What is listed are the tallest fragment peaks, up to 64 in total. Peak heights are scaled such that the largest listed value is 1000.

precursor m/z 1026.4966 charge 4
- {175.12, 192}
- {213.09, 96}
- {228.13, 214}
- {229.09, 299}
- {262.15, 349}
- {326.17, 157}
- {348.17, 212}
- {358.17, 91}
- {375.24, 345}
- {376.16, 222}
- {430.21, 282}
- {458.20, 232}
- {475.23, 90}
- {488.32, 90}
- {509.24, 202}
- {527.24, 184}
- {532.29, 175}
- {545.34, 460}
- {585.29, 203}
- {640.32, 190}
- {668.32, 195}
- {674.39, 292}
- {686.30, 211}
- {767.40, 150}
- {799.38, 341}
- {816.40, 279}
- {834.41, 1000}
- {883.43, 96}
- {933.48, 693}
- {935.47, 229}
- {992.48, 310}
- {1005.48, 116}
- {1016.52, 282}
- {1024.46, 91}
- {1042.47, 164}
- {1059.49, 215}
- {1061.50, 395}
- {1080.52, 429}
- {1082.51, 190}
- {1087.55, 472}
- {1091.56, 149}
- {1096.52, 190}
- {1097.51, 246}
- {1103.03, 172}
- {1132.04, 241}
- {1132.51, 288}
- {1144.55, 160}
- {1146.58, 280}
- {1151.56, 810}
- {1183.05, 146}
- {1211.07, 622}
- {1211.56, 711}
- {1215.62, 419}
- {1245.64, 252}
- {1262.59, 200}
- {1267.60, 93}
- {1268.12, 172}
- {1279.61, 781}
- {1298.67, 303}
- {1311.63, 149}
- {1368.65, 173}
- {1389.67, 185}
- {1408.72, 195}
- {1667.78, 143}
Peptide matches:
1. GGNFVNNLGGEPPTVHPITSTDVYGSNVQAM[Oxidation]VC[Carbamidomethyl]EGLLSR - very likely, 90%
Mods: oxidation on M31 and carbamidomethylation on C33 | Formula: C175H276N50O60S2 | Calculated mass: 4101.9524 Da | Precursor mass error: +1.2 ppm | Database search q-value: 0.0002 | Organism: Bdellovibrio bacteriovorus | Neutral mass: 4101.957 Da | Order not fixed by the main ion series: G1-N3, N6-L8, G9-E11, P12-D22, V23-G25, S26-V28
Peak assignments:
y1 175.12
y2 262.15
y3 375.24
y4 488.32
y5 545.34
y6 674.39
y7 834.41
y8 933.48
y9 1080.52
y10 1151.56
y11 1279.61
y11^2 640.32
y31^3 1096.52
b3 229.09
b4 376.16
b5 475.23
b8 816.40
b11 1059.49
b22^2 1103.03
b25^2 1262.59
y9-64 1016.52
y10-64 1087.55
y11-64 1215.62
b5-17 458.20
b7-17 686.30
b8-17 799.38
b11-17 1042.47
a4 348.17
internal NL 228.13
internal GSNV 358.17
internal PPTVH 532.29

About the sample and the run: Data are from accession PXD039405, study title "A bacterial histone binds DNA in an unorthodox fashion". Conditions of this sample: organism: Bdellovibrio bacteriovorus; material: cells; extract: whole cell extract; method: Q Exactive, HCD, 120 min gradient. Proteins were proteolysed with trypsin. MS2 fragmentation method: HCD.